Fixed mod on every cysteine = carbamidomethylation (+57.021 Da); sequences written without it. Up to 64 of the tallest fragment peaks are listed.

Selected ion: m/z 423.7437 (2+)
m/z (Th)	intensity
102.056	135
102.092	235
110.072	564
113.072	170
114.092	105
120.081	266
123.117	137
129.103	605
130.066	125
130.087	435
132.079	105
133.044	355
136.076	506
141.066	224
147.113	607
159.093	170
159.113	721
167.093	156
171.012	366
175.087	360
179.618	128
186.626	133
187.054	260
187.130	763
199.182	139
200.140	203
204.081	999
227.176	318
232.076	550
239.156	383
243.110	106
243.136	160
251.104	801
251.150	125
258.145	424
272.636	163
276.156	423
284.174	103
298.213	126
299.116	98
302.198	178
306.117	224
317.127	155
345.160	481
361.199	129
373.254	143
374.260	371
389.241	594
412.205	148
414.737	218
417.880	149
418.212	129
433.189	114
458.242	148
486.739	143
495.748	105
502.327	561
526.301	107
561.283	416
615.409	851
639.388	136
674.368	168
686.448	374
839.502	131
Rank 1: CALLLEK
Estimated probability: 0.99
PTMs: only the fixed ones
Explained intensity: 42%
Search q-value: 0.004
Species: Mus musculus
Peptide ends: one end was not made by the enzyme
Order not shown by the fragments: none
Annotated peaks: 102.056 -> immonium E, 129.103 -> y1-H2O, 130.087 -> y1-NH3, 133.044 -> a1, 147.113 -> y1, 204.081 -> a2, 232.076 -> b2, 258.145 -> y2-H2O, 276.156 -> y2, 298.213 -> internal ALL, 345.160 -> b3, 389.241 -> y3, 414.737 -> prec-H2O^2+, 458.242 -> b4, 502.327 -> y4, 615.409 -> y5, 686.448 -> y6

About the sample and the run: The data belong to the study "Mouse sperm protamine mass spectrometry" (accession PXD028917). The sample material stems from Mus musculus. Conditions of this sample: material: sperm; extract: acid-extracted protein, gel band of protamine 1 and 2. Cleavage enzyme: trypsin. Data were collected on Q Exactive.